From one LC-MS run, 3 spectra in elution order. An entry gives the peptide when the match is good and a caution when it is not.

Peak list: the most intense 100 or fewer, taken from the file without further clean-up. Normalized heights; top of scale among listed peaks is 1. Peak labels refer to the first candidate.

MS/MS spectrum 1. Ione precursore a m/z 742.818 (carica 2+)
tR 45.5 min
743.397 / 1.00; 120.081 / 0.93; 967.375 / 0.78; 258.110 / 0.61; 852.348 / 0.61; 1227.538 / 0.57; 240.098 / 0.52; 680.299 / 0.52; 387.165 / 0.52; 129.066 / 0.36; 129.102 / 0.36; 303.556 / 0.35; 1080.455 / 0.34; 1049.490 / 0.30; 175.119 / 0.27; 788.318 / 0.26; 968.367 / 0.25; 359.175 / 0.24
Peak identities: 120.081 immonium F; 175.119 y1; 240.098 b2-H2O; 258.110 b2; 387.165 b3-H2O; 680.299 y5; 852.348 y7; 967.375 y8; 1080.455 y9; 1227.538 y10
First choice: EQFLDGDGW(+31.99)TER [very likely]

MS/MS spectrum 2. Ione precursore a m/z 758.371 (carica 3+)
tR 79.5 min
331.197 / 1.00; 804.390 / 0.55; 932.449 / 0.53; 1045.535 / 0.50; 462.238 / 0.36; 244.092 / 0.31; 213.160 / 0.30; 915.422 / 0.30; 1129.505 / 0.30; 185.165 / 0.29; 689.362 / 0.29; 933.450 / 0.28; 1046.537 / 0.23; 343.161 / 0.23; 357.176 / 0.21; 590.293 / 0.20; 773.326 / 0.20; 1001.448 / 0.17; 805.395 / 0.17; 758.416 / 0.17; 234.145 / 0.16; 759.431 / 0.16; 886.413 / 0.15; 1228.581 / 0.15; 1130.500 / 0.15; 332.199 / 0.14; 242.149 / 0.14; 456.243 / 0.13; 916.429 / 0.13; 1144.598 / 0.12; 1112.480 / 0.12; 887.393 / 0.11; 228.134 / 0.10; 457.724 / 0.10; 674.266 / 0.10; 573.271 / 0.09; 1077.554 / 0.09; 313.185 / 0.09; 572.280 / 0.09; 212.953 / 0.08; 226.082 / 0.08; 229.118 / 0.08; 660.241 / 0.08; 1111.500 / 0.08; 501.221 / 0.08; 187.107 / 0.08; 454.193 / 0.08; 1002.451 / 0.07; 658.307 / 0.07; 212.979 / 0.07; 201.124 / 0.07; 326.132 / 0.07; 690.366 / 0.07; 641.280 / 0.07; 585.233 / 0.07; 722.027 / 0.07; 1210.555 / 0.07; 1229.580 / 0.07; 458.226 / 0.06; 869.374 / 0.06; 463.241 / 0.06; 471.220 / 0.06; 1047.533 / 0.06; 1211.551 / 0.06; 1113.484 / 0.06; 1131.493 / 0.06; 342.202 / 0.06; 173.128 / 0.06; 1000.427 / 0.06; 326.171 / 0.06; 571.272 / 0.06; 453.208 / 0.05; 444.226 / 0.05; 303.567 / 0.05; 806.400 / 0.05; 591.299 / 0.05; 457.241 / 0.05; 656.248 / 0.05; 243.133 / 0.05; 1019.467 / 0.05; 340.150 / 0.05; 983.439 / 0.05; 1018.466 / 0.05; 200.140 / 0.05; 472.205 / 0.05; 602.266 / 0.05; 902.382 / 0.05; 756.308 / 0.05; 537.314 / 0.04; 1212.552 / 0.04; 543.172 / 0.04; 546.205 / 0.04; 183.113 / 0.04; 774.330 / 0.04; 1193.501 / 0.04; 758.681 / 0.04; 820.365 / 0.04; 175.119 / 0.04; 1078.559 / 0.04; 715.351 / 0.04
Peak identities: 185.165 a2; 200.140 int(QV-CO); 201.124 int(DL-CO); 213.160 b2; 226.082 int(EN-H2O); 228.134 int(QV); 229.118 int(DL); 234.145 y2; 242.149 int(LQ); 243.133 int(LE); 244.092 int(EN); 313.185 y3-H2O; 331.197 y3; 332.199 y3 M+1; 342.202 b3; 343.161 int(DQV); 357.176 int(LEN); 444.226 y4-H2O; 456.243 b4; 457.724 y8-H2O²⁺; 458.226 y8-H2O²⁺ M+1; 462.238 y4; 463.241 y4 M+1; 471.220 int(QDVQ); 472.205 int(LENN(+0.98)); 571.272 b5; 572.280 y5-H2O; 573.271 y5-NH3; 590.293 y5; 591.299 y5 M+1; 641.280 b6-NH3; 658.307 b6; 689.362 y6; 690.366 y6 M+1; 756.308 b7-NH3; 773.326 b7; 774.330 b7 M+1; 804.390 y7; 805.395 y7 M+1; 806.400 y7 M+2; 886.413 b8; 915.422 y8-NH3; 916.429 y8-NH3 M+1; 932.449 y8; 933.450 y8 M+1; 983.439 b9-H2O; 1001.448 b9; 1002.451 b9 M+1; 1045.535 y9; 1046.537 y9 M+1; 1047.533 y9 M+2; 1111.500 b10-H2O; 1112.480 b10-NH3; 1113.484 b10-NH3 M+1; 1129.505 b10; 1130.500 b10 M+1; 1131.493 b10 M+2; 1144.598 y10; 1210.555 b11-H2O; 1211.551 b11-H2O M+1; 1212.552 b11-H2O M+2; 1228.581 b11; 1229.580 b11 M+1
First choice: VLENN(+0.98)SDLDQVLQDVQMPSK [likely]; alternatively VLEN(+0.98)NSDLDQVLQDVQMPSK [long shot]
Same sequence; the site is what is uncertain.

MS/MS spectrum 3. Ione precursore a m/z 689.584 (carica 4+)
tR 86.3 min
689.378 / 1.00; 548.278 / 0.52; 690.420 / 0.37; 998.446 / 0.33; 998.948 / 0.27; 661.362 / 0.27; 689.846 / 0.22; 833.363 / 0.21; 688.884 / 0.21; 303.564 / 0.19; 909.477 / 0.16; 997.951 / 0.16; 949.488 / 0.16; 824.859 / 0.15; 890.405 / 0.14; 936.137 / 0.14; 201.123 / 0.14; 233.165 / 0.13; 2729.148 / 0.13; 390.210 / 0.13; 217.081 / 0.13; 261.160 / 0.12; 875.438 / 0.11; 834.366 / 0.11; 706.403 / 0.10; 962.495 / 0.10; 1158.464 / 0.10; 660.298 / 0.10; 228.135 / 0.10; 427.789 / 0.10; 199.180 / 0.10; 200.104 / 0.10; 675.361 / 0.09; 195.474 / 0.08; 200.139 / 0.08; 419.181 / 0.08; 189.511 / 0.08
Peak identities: 390.210 y3; 548.278 y5; 661.362 y6; 824.859 b14-NH3²⁺; 833.363 b14²⁺; 997.951 b17²⁺; 998.446 b17²⁺ M+1; 998.948 b17²⁺ M+2
First choice: ATMTQMEHHHLFSNITDVLSASQR picked at isotope +1 [toss-up]

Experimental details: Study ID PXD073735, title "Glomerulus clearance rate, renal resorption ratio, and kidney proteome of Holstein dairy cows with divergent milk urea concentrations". organism=Bos taurus. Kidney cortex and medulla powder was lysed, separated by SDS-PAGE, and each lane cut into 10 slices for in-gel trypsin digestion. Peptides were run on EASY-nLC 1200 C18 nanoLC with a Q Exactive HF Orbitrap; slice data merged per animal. Conditions of this sample: strain: German Holstein; material: kidney cortex and medulla; medium: total mixed ration, 15% crude protein. Protein digestion was performed with trypsin. Spectrometer: Q Exactive HF.